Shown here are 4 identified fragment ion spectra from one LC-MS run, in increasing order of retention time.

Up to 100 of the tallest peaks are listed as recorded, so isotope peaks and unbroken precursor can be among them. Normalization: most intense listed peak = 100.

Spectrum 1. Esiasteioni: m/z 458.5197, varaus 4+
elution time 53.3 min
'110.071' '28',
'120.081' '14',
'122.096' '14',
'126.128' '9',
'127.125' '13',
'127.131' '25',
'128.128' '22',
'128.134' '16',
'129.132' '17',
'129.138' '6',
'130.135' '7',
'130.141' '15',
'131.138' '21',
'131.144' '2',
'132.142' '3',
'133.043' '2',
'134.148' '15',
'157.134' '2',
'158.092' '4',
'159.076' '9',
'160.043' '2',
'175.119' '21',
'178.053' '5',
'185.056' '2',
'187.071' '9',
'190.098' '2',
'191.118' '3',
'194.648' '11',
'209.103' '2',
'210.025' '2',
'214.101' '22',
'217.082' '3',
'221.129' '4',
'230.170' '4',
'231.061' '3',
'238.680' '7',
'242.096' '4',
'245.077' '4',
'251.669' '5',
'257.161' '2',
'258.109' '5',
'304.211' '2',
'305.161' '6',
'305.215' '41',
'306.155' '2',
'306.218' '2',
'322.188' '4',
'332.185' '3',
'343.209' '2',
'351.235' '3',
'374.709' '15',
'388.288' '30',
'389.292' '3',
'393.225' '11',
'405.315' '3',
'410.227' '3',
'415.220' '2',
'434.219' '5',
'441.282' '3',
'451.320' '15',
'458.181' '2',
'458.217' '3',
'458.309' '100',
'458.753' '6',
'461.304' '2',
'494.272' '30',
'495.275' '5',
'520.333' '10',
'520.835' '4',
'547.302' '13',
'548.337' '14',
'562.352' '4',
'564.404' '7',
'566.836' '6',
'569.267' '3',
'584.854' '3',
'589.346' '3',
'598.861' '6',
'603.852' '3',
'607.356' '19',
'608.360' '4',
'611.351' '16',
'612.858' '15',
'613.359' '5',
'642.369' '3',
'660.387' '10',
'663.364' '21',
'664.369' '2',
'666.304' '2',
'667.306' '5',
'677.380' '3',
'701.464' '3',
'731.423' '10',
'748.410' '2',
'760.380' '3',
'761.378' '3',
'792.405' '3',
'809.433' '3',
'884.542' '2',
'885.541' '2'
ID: K[TMTpro]DDEK[TMTpro]LTAFR (prob. 0.85); or [TMTpro]-KDDEK[TMTpro]LTAFR (prob. 0.10)
Modifications: a TMTpro tag on K1 and a TMTpro tag on K5 | Elemental formula: C69[13C]14H137N17[15N]4O24 | Calculated mass: 1830.0496 Da | Mass error: +0.0 ppm | Explained intensity: 48% | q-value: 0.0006 | Stretches of unproven order: K1-D2
Ion assignments (first sequence):
- 305.215: tag ion
- 494.272: y(4)
- 127.131: tag reporter
- 128.128: tag reporter
- 131.138: tag reporter
- 663.364: b(3)
- 175.119: y(1)
- 607.356: y(5)
- 129.132: tag reporter
- 128.134: tag reporter
- 130.141: tag reporter
- 612.858: b(5)^2+
- 134.148: tag reporter
- 548.337: b(2)
- 120.081: immonium F
- 127.125: tag reporter
- 393.225: y(3)
- 520.333: y(6)^2+
- 126.128: tag reporter
- 130.135: tag reporter
- 305.161: y(2)-17
- 129.138: tag reporter
- 613.359: b(5)^2+ isotope
- 495.275: y(4) isotope
- 158.092: y(1)-17
- 520.835: y(6)^2+ isotope
- 608.360: y(5) isotope
- 322.188: y(2)
- 332.185: b(3)^2+
- 792.405: b(4)
- 132.142: tag reporter
- 642.369: y(8)^2+
- 405.315: a(1)
- 584.854: y(7)^2+
- 589.346: y(5)-18
- 677.380: internal DEK[TMTpro]
- 603.852: b(5)-18^2+
- 664.369: b(3) isotope
- 306.218: tag ion isotope
- 131.144: tag reporter

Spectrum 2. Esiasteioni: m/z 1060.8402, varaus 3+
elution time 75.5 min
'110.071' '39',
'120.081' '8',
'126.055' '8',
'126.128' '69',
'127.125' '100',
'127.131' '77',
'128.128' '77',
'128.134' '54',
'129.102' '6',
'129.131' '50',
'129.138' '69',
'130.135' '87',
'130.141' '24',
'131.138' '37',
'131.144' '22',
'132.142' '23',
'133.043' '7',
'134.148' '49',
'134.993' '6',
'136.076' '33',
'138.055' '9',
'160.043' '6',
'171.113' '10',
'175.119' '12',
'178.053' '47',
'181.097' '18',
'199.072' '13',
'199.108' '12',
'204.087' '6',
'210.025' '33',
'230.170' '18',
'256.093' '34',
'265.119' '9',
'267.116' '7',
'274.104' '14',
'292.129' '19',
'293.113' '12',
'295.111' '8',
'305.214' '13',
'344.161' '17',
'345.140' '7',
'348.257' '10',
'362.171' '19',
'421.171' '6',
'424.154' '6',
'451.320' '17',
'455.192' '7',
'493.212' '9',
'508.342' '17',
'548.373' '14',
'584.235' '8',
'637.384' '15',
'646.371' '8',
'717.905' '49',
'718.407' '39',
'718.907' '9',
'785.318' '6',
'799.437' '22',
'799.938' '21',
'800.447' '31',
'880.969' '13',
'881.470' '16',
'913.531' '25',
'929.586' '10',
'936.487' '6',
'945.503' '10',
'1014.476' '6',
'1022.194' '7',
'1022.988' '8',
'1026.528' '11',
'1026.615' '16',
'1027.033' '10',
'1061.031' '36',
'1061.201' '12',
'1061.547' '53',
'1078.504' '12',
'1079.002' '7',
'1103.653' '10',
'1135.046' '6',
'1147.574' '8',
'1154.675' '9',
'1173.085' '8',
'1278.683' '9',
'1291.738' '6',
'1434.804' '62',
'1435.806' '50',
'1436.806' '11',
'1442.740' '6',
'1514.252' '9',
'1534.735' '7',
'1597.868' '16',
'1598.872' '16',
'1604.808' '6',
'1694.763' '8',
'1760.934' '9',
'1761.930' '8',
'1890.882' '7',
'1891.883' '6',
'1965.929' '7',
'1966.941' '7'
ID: DTGAPTYMYEYQYYPSFSSPQRPK[TMTpro] (prob. 0.99)
Modifications: a TMTpro tag on K24 | Elemental formula: C140[13C]7H207N31[15N]2O44S | Calculated mass: 3179.4871 Da | Mass error: +3.7 ppm | Explained intensity: 68% | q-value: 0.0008 | Stretches of unproven order: D1-G3, P5-E10, Y11-Q12, P15-F17, P20-R22
Ion assignments:
- 127.125: tag reporter
- 130.135: tag reporter
- 127.131: tag reporter
- 128.128: tag reporter
- 126.128: tag reporter
- 129.138: tag reporter
- 1434.804: y(10)
- 128.134: tag reporter
- 1435.806: y(10) isotope
- 129.131: tag reporter
- 134.148: tag reporter
- 717.905: y(10)^2+
- 718.407: y(10)^2+ isotope
- 131.138: tag reporter
- 256.093: b(3)-18
- 136.076: immonium Y
- 800.447: y(11)^2+ 2nd isotope
- 130.141: tag reporter
- 132.142: tag reporter
- 799.437: y(11)^2+
- 131.144: tag reporter
- 799.938: y(11)^2+ isotope
- 362.171: internal PTY
- 451.320: y(1)
- 344.161: internal PTY-18
- 1597.868: y(11)
- 1598.872: y(11) isotope
- 881.470: y(12)^2+ isotope
- 548.373: y(2)
- 274.104: b(3)
- 880.969: y(12)^2+
- 305.214: tag ion
- 199.072: b(2)-18
- 1436.806: y(10) 2nd isotope
- 1026.528: y(14)^2+
- 929.586: y(5)
- 1103.653: y(7)
- 1027.033: y(14)^2+ isotope
- 718.907: y(10)^2+ 2nd isotope
- 1760.934: y(12)
- 493.212: internal PTYM
- 1761.930: y(12) isotope
- 120.081: immonium F
- 584.235: internal YEYQ
- 455.192: internal YQY
- 345.140: b(4)
- 785.318: internal PTYMYE
- 421.171: internal EYQ
- 936.487: y(13)-17^2+
- 424.154: internal MYE

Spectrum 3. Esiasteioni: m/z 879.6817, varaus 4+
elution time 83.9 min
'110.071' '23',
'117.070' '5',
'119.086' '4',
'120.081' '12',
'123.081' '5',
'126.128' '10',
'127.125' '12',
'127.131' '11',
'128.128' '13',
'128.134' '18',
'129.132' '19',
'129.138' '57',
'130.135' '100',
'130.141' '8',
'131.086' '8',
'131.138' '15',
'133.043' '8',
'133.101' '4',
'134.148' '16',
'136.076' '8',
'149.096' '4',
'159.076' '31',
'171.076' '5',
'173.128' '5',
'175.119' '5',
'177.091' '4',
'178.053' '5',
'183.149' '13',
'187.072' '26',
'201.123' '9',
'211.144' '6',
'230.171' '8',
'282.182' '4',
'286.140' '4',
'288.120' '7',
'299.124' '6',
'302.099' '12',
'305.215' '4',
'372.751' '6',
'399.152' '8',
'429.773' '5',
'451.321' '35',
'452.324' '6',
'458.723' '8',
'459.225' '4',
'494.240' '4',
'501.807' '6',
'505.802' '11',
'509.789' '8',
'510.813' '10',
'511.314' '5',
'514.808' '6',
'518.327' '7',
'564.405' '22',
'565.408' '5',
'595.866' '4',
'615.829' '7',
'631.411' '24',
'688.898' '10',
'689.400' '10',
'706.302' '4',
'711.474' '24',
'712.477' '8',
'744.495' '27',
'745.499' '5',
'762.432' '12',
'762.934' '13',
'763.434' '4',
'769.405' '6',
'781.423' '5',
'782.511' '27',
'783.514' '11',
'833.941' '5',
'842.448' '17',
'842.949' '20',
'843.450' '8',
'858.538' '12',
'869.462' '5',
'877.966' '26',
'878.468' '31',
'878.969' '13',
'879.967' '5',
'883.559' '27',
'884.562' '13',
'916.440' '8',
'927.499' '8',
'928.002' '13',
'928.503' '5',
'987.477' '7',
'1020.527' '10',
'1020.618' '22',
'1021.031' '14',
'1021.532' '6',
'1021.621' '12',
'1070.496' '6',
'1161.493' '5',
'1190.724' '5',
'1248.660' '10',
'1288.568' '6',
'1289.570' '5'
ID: DADPILRC[Carbamidomethyl]EM[Oxidation]ASTGEVAC[Carbamidomethyl]FGEGIHTAFLK[TMTpro] (prob. 0.99)
Modifications: carbamidomethylation on C8, oxidation on M10, carbamidomethylation on C18 and a TMTpro tag on K29 | Elemental formula: C145[13C]7H240N38[15N]2O49S3 | Calculated mass: 3514.6856 Da | Mass error: +3.5 ppm | Explained intensity: 78% | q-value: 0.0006 | Stretches of unproven order: D1-A2, I5-R7, C8-E9, M10-A11, S12-T13, G14-E15, G20-E21, G22-I23
Ion assignments:
- 130.135: tag reporter
- 129.138: tag reporter
- 451.321: y(1)
- 878.468: y(13)^2+ isotope
- 159.076: a(2)
- 883.559: y(5)
- 782.511: y(4)
- 187.072: b(2)
- 877.966: y(13)^2+
- 711.474: y(3)
- 110.071: immonium H
- 1020.618: y(6)
- 564.405: y(2)
- 842.949: y(12)^2+ isotope
- 129.132: tag reporter
- 128.134: tag reporter
- 842.448: y(12)^2+
- 134.148: tag reporter
- 131.138: tag reporter
- 1021.031: y(16)^2+ isotope
- 878.969: y(13)^2+ 2nd isotope
- 884.562: y(5) isotope
- 762.934: y(11)^2+ isotope
- 928.002: y(14)^2+ isotope
- 128.128: tag reporter
- 183.149: internal PI-28
- 127.125: tag reporter
- 762.432: y(11)^2+
- 1021.621: y(6) isotope
- 302.099: b(3)
- 120.081: immonium F
- 127.131: tag reporter
- 783.514: y(4) isotope
- 510.813: y(6)^2+
- 689.400: y(10)^2+ isotope
- 688.898: y(10)^2+
- 126.128: tag reporter
- 1020.527: y(16)^2+
- 927.499: y(14)^2+
- 843.450: y(12)^2+ 2nd isotope
- 712.477: y(3) isotope
- 133.043: immonium C(cam)
- 130.141: tag reporter
- 399.152: b(4)
- 288.120: internal TGE
- 1070.496: b(9)
- 1288.568: b(11)
- 452.324: y(1) isotope
- 769.405: internal PILRC[Carbamidomethyl]E
- 211.144: internal PI
- 1021.532: y(16)^2+ 2nd isotope
- 501.807: y(6)-18^2+
- 511.314: y(6)^2+ isotope
- 1289.570: b(11) isotope
- 833.941: y(12)-17^2+
- 781.423: b(7)
- 1190.724: y(8)
- 565.408: y(2) isotope
- 928.503: y(14)^2+ 2nd isotope
- 763.434: y(11)^2+ 2nd isotope
- 305.215: tag ion
- 286.140: internal GEV
- 595.866: y(8)^2+

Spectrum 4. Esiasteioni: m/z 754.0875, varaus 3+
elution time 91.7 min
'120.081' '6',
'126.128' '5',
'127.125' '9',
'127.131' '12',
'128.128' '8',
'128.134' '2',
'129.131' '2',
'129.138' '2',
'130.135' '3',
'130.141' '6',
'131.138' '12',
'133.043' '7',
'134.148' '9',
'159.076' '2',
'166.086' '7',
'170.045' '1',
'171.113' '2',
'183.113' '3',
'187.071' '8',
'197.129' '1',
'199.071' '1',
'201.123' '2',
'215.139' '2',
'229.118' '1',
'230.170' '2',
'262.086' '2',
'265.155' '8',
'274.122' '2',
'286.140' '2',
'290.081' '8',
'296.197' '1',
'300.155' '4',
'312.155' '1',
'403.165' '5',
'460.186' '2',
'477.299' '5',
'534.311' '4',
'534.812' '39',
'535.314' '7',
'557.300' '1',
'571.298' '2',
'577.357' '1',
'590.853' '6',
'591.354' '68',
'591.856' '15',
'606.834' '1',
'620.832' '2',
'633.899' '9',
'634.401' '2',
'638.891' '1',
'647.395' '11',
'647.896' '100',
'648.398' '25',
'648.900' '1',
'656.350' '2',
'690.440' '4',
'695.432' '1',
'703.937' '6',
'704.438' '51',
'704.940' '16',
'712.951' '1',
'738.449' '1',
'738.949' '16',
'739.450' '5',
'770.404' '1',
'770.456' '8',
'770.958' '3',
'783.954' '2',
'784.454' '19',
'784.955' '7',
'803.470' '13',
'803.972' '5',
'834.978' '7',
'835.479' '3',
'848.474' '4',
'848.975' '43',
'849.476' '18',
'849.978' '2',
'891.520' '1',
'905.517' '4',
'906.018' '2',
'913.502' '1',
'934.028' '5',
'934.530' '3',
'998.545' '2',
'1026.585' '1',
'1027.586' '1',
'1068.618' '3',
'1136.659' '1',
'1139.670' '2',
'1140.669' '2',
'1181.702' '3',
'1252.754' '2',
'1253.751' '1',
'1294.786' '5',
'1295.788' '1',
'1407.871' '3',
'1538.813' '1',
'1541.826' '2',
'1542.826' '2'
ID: [TMTpro]-TK[TMTpro]DDIIIC[Carbamidomethyl]EIGEVF (prob. 0.99)
Modifications: a TMTpro tag on the N-terminus, a TMTpro tag on K2 and carbamidomethylation on C8 | Elemental formula: C89[13C]14H168N18[15N]4O31S | Calculated mass: 2259.2318 Da | Mass error: +3.9 ppm | Explained intensity: 80% | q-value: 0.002 | Peptide ends: one end was not made by the enzyme | Stretches of unproven order: T1-D3
Ion assignments:
- 647.896: b(6)^2+
- 591.354: b(5)^2+
- 704.438: b(7)^2+
- 848.975: b(9)^2+
- 534.812: b(4)^2+
- 648.398: b(6)^2+ isotope
- 784.454: b(8)^2+
- 849.476: b(9)^2+ isotope
- 704.940: b(7)^2+ isotope
- 591.856: b(5)^2+ isotope
- 131.138: tag reporter
- 127.131: tag reporter
- 127.125: tag reporter
- 134.148: tag reporter
- 290.081: internal C[Carbamidomethyl]E
- 128.128: tag reporter
- 265.155: y(2)
- 187.071: internal GE
- 133.043: immonium C(cam)
- 535.314: b(4)^2+ isotope
- 166.086: y(1)
- 784.955: b(8)^2+ isotope
- 130.141: tag reporter
- 120.081: immonium F
- 403.165: internal IC[Carbamidomethyl]E
- 477.299: b(3)^2+
- 934.028: b(11)^2+
- 1294.786: b(6)
- 126.128: tag reporter
- 905.517: b(10)^2+
- 300.155: internal EIG
- 1181.702: b(5)
- 1068.618: b(4)
- 1407.871: b(7)
- 130.135: tag reporter
- 934.530: b(11)^2+ isotope
- 128.134: tag reporter
- 129.131: tag reporter
- 274.122: internal IC[Carbamidomethyl]
- 262.086: internal C[Carbamidomethyl]E-28
- 171.113: internal IG
- 286.140: internal GEV
- 129.138: tag reporter
- 460.186: internal C[Carbamidomethyl]EIG
- 159.076: internal GE-28
- 998.545: b(12)^2+
- 906.018: b(10)^2+ isotope
- 201.123: internal DI-28
- 849.978: b(9)^2+ 2nd isotope
- 638.891: b(6)-18^2+
- 648.900: b(6)^2+ 2nd isotope
- 229.118: internal DI
- 1295.788: b(6) isotope
- 695.432: b(7)-18^2+

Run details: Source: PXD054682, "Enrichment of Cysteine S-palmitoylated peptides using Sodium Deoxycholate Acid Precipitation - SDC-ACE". Species listed for the study: Acyrthosiphon pisum and Mus musculus. The study introduces SDC-ACE, an enrichment method for S-palmitoylated peptides based on their co-precipitation with sodium deoxycholate under acidic conditions. It is applied to mouse brain, to six mouse tissues compared by TMTpro labelling, and to brains of diabetic db/db mice versus wild type. Proteolytic enzyme: trypsin. Method used for fragmentation: HCD.